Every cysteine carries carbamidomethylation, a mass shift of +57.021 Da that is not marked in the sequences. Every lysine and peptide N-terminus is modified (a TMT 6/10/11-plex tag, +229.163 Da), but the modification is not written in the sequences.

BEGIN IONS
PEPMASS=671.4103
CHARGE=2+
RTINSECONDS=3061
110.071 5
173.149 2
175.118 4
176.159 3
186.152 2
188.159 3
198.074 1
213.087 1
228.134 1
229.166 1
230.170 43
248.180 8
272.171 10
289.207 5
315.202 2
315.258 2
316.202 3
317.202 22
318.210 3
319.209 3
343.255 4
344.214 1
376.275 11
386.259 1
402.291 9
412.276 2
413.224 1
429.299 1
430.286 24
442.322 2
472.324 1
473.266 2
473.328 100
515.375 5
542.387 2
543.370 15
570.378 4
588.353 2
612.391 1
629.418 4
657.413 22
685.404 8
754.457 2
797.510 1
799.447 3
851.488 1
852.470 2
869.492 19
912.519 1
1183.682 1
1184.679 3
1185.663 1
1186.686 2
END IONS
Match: ISVPQDPK, fair; ISVQPDPK, speculative
Two adjacent residues could be the other way round.
Peak identities (first sequence): y1+ (376.275) | y2+ (473.328) | y3+ (588.353) | b1+ (343.255) | b2+ (430.286) | b6+ (869.492) | b2-H2O+ (412.276) | b6-H2O+ (851.488) | b6-NH3+ (852.470) | a1+ (315.258) | a2+ (402.291) | int. DP (213.087) | tag ion (230.170)

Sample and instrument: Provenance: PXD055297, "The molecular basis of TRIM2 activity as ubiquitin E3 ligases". Species listed for the study: Homo sapiens and Mus musculus. Conditions of this sample: method: TMT isobaric labelling, high pH reversed-phase fractionation, nanoLC-MS/MS DDA; fraction: fraction 3. Proteins were digested with trypsin. The spectra were recorded with HCD fragmentation.